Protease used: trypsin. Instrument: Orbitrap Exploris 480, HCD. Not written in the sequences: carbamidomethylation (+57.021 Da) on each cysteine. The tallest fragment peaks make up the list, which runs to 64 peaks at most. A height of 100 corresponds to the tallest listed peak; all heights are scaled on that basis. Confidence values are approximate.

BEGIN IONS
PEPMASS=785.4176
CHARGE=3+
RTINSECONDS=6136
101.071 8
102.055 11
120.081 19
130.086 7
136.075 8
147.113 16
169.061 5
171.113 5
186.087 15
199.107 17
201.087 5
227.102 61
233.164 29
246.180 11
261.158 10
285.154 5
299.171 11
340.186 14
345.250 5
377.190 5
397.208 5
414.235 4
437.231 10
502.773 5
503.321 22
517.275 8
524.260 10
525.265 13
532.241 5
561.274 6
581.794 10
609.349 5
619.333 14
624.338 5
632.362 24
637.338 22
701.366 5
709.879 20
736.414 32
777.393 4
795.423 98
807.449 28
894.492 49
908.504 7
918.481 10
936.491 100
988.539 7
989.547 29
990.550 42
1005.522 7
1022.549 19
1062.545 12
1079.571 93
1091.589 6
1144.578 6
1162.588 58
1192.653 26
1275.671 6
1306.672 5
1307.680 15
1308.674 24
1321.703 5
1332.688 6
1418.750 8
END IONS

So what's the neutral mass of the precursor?
The m/z less the proton mass (1.00728), all multiplied by 3, is 2353.231 Da.

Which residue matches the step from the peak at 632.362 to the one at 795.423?
Observed 163.061, residue mass 163.063, matched to tyrosine (Y).

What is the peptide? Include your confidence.
WIHSIVAEPEIGQVYEGTVVK (very high)

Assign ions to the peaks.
{"Imm-Q": 101.071, "Imm-E": 102.055, "y1-NH3": 130.086, "Imm-Y": 136.075, "y1": 147.113, "internal VA": 171.113, "internal GQ": 186.087, "internal EP-CO": 199.107, "internal AE": 201.087, "internal EP": 227.102, "y2": 246.180, "internal GQV": 285.154, "internal IGQ": 299.171, "internal PEI": 340.186, "y3": 345.250, "internal VAEP": 397.208, "b3": 437.231, "y9-H2O++": 502.773, "y5": 503.321, "b9++": 517.275, "b4": 524.260, "internal PEIGQ": 525.265, "b10++": 581.794, "a5": 609.349, "b5-H2O": 619.333, "internal PEIGQV": 624.338, "y6": 632.362, "b5": 637.338, "y13-NH3++": 701.366, "y13++": 709.879, "b6": 736.414, "y7": 795.423, "b7": 807.449, "y8": 894.492, "a8": 908.504, "b8-H2O": 918.481, "b8": 936.491, "y9-NH3": 1005.522, "y9": 1022.549, "y10-NH3": 1062.545, "y10": 1079.571, "b10-H2O": 1144.578, "b10": 1162.588, "y11": 1192.653, "b11": 1275.671, "y12": 1321.703, "b12": 1332.688, "y13": 1418.750}

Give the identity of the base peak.
Assignment for m/z 936.491: b8, i.e. the first 8 residues (WIHSIVAE), charge 1+.

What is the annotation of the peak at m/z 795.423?
The peak at m/z 795.423 is assigned to y7, which represents the last 7 residues (YEGTVVK), charge 1+.